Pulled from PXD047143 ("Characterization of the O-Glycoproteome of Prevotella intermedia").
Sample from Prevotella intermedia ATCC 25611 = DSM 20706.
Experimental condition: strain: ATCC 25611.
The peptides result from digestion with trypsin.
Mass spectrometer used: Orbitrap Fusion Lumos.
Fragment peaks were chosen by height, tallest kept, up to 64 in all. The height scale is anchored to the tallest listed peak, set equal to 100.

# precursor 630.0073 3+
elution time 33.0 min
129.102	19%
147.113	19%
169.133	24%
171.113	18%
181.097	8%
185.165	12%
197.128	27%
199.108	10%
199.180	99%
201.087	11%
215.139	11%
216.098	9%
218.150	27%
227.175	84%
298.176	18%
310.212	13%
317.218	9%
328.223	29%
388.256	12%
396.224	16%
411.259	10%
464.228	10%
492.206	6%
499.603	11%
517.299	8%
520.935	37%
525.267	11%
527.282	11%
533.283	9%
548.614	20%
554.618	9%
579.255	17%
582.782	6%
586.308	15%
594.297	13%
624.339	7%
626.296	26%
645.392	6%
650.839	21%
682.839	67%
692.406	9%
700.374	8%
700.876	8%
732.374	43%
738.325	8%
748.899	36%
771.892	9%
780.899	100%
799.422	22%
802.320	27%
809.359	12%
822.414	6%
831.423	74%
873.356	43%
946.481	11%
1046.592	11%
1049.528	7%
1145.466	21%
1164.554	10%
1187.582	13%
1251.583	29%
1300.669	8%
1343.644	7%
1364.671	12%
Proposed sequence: ILTPVLSDEQM[+15.9949]KEAVAK - very strong
Modified residues: oxidation on M11
Calculated monoisotopic mass: 1887.0023 Da
Precursor error: -1.2 ppm
Explained intensity: 78%
Bond coverage: 13 of 16
Source protein: Small ribosomal subunit protein bS6 (rpsF, A0A0H5BL28)
Organism: Prevotella intermedia
Neutral mass: 1887.000 Da
Peak annotations: {"129.102": "y1-H2O", "147.113": "y1", "169.133": "int. PV-CO", "171.113": "int. AV", "181.097": "int. TP-H2O", "197.128": "int. PV", "199.108": "int. TP", "199.180": "a2", "201.087": "int. EA", "215.139": "int. LT", "218.150": "y2", "227.175": "b2", "298.176": "int. TPV", "310.212": "b3-H2O", "317.218": "y3", "328.223": "b3", "388.256": "y4", "411.259": "int. LTPV", "517.299": "y5", "520.935": "y14^3+", "525.267": "y9^2+", "554.618": "y15^3+", "582.782": "y10^2+", "594.297": "y11-CH4SO^2+", "626.296": "y11^2+", "645.392": "y6", "650.839": "y12-CH4SO^2+", "682.839": "y12^2+", "700.374": "y13-CH4SO^2+", "700.876": "y13-CH4SO^2+ 13C", "732.374": "y13^2+", "748.899": "y14-CH4SO^2+", "771.892": "y14-H2O^2+", "780.899": "y14^2+", "799.422": "y15-CH4SO^2+", "822.414": "y15-H2O^2+", "831.423": "y15^2+", "1049.528": "y9", "1164.554": "y10", "1187.582": "y11-CH4SO", "1251.583": "y11", "1300.669": "y12-CH4SO", "1364.671": "y12"}